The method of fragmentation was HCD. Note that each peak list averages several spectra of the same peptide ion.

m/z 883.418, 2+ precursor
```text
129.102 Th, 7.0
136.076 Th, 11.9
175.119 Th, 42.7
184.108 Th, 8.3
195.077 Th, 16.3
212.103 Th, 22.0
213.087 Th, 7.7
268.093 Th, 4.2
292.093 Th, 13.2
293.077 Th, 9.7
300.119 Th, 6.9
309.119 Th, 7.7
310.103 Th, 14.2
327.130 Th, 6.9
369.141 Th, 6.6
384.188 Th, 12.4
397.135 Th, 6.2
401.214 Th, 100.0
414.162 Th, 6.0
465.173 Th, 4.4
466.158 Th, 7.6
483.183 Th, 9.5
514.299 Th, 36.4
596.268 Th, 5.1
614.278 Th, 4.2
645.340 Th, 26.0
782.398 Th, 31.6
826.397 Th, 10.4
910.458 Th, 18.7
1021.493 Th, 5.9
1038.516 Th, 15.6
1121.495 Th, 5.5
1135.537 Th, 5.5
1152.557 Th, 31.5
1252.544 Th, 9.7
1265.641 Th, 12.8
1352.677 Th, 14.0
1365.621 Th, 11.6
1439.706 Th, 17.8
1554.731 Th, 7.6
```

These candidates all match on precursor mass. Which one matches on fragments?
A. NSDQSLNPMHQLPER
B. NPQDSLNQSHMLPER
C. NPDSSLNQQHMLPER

It's C: NPDSSLNQQHMLPER. b and y ions matched in the spectrum: 7 for A, 11 for B and 20 for C.

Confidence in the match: almost certain
Interpreted peaks:
  175.119 y1
  184.108 a2
  195.077 b2-17
  212.103 b2
  213.087 int(PD)
  300.119 int(PDS)
  309.119 b3-18
  310.103 b3-17
  327.130 b3
  384.188 y3-17
  397.135 b4-17
  401.214 y3
  414.162 b4
  483.183 b5-18
  514.299 y4
  596.268 b6-18
  614.278 b6
  645.340 y5
  782.398 y6
  826.397 y14^2
  910.458 y7
  1021.493 y8-17
  1038.516 y8
  1121.495 b10
  1135.537 y9-17
  1152.557 y9
  1252.544 b11
  1265.641 y10
  1352.677 y11
  1365.621 b12
  1439.706 y12
  1554.731 y13